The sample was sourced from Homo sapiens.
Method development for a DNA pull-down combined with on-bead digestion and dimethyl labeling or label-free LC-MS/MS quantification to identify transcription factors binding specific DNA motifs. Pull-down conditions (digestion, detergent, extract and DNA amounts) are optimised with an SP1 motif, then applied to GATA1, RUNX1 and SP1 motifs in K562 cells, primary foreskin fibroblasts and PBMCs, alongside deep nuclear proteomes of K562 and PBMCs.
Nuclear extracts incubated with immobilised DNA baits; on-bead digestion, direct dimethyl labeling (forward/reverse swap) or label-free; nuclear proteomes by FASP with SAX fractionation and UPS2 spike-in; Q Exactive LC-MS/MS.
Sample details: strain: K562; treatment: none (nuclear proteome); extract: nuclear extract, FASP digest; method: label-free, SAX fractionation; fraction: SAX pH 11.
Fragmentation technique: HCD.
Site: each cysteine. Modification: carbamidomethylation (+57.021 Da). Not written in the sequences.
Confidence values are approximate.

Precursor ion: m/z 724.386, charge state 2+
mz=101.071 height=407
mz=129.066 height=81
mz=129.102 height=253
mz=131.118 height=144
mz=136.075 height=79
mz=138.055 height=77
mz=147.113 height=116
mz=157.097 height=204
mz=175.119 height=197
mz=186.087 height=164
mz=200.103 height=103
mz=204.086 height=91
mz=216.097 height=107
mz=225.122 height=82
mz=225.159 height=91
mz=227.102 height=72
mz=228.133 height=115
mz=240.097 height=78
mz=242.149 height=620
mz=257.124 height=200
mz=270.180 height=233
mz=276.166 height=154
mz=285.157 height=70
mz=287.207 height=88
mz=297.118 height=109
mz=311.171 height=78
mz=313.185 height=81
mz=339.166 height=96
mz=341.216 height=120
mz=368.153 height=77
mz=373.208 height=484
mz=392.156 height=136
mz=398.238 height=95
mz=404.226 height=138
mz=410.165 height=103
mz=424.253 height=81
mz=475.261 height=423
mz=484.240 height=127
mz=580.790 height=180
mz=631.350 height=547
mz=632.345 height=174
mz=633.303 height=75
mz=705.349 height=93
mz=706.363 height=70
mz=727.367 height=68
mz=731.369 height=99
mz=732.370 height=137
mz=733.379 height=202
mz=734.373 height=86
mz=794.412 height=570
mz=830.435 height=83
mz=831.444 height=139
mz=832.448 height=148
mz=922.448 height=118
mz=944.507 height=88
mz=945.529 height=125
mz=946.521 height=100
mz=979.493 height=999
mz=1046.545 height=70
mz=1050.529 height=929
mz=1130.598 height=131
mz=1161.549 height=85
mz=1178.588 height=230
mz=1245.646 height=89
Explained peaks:
  101.071 Imm-Q
  129.066 int AG
  129.102 a2
  136.075 Imm-Y
  157.097 b2
  175.119 y1
  186.087 int GQ
  200.103 int QA
  228.133 int GVA
  242.149 int LQ
  257.124 int QAG
  270.180 b3
  276.166 y2
  313.185 int LQA
  341.216 int VLQ
  398.238 b4
  404.226 y3
  475.261 y4
  580.790 y11-H2O²⁺
  631.350 y6
  794.412 y7
  979.493 y9
  1050.529 y10
  1178.588 y11
Proposed sequence: GVLQAGQYGVAQTR, 0.99
Chemical formula: C62H102N20O20 | Intensity explained: 61% | Protein match: DNA (cytosine-5)-methyltransferase 1 (DNMT1, P26358) | Residues whose order the peaks leave open: G1-V2, G6-Q7, G9-V10